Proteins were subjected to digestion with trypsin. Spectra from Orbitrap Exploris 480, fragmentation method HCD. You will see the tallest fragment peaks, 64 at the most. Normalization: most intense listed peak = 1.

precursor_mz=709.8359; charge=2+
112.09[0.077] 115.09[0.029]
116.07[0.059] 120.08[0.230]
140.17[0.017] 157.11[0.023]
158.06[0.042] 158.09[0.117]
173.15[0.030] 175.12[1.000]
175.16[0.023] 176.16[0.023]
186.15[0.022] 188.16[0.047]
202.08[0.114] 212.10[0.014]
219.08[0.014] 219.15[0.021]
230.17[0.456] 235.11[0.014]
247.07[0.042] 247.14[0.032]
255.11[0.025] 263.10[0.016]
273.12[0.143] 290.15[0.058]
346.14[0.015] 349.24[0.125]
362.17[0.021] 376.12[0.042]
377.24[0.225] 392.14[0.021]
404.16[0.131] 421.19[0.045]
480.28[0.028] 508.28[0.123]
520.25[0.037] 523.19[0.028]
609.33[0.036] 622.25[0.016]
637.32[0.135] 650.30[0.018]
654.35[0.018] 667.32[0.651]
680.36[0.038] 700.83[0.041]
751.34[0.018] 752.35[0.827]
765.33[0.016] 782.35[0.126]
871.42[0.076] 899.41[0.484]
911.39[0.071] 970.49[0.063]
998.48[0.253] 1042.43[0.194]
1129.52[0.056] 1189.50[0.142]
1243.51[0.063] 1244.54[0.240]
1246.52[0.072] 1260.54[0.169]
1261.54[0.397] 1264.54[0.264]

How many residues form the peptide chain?
Residues: 9.

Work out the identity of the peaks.
175.12 is y1+ | 752.35 is b4+ | 667.32 is y5+ | 899.41 is b5+ | 230.17 is cleaved tag | 998.48 is b6+ | 1244.54 is b8+ | 120.08 is imm F | 377.24 is b1+ | 1042.43 is y8+ | 273.12 is y2-NH3+ | 637.32 is b3+ | 404.16 is y3-NH3+ | 782.35 is y6+ | 349.24 is a1+ | 508.28 is b2+ | 158.09 is y1-NH3+ | 112.09 is imm R-NH3 | 871.42 is a5+ | 911.39 is y7+ | 970.49 is a6+ | 290.15 is y2+ | 1129.52 is b7+ | 421.19 is y3+ | 376.12 is MED internal | 247.07 is MD internal | 700.83 is parent-H2O++ | 520.25 is y4+ | 609.33 is a3+ | 247.14 is FV internal | 523.19 is MEDF internal | 480.28 is a2+ | 157.11 is y1-H2O+ | 392.14 is EDF internal | 362.17 is DFV internal | 219.15 is FV-CO internal | 650.30 is y5-NH3+ | 263.10 is DF internal | 765.33 is y6-NH3+ | 346.14 is VMD internal | 235.11 is DF-CO internal | 219.08 is MD-CO internal

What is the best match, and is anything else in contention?
[TMT6plex]-FMEDFVMDR
Est. probability: 99%
Lower-ranked matches: nothing close

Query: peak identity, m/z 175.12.
mz=175.12; ion=y1+; description=the last residue (R), charge 1+

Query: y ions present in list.
y1, y2, y3, y4, y5, y6, y7 and y8.

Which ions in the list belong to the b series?
b1, b2, b3, b4, b5, b6, b7 and b8.